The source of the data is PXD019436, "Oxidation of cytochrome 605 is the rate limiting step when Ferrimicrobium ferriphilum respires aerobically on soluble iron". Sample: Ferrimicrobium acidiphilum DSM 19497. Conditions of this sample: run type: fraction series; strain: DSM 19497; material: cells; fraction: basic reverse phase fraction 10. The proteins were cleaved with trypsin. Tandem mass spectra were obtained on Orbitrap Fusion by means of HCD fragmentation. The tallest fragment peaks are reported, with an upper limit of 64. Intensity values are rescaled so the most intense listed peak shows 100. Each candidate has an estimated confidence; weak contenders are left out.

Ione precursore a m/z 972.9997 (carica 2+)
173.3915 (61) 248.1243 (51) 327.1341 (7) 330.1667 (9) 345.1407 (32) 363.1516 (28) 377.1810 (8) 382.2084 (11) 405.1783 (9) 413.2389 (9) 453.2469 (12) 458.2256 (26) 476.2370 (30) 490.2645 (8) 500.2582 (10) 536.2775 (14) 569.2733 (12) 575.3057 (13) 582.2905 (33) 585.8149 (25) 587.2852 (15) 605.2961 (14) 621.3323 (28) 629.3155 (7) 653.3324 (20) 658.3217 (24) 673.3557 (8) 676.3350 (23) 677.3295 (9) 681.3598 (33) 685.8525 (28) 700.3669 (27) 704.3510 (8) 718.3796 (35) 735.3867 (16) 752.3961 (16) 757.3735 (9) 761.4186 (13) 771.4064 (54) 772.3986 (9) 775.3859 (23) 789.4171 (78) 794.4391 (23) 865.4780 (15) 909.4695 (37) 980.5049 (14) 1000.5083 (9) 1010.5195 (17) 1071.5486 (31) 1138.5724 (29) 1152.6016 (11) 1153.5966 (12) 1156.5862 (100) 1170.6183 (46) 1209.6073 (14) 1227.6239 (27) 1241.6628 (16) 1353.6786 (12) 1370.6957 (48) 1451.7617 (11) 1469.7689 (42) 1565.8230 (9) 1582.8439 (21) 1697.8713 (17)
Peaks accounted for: y2 +TQ 248.12; y3 +D 363.15; y4 +I 476.24; y5 +V 575.31; y6 +E 704.35; y7 +A 775.39; y11 1156.59; y12 +A 1227.62; b6 605.30; b7 +L 718.38; b8 +A 789.42; b10 +PN 1000.51; b11 +A 1071.55; b12 +V 1170.62; b13 +A 1241.66; b14 +E 1370.70; b15 +V 1469.77; b16 +I 1582.84; b17 +D 1697.87; y3-H2O 345.14; y4-H2O 458.23; y7-H2O 757.37; y11-H2O 1138.57; y12-H2O 1209.61; b6-H2O 587.29; b7-H2O 700.37; b8-H2O 771.41; b12-H2O 1152.60; b12-NH3 1153.60; b14-NH3 1353.68; b15-H2O 1451.76; b16-NH3 1565.82; a8 761.42; int IDT 330.17; int PNAV 382.21; int SGPY 405.18; int AEVI 413.24; int PNAVA 453.25; int PNAVAE 582.29
Possible identities:
- LSGPYSLAPNAVAEVIDTQ, probability 0.99
Modifications: none; Chemical formula: C86H137N21O30; Calculated mass: 1943.9840 Da; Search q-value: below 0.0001; Source protein: Uncharacterized protein (FEAC_09450, A0A0D8FVC6); Neutral mass: 1943.985 Da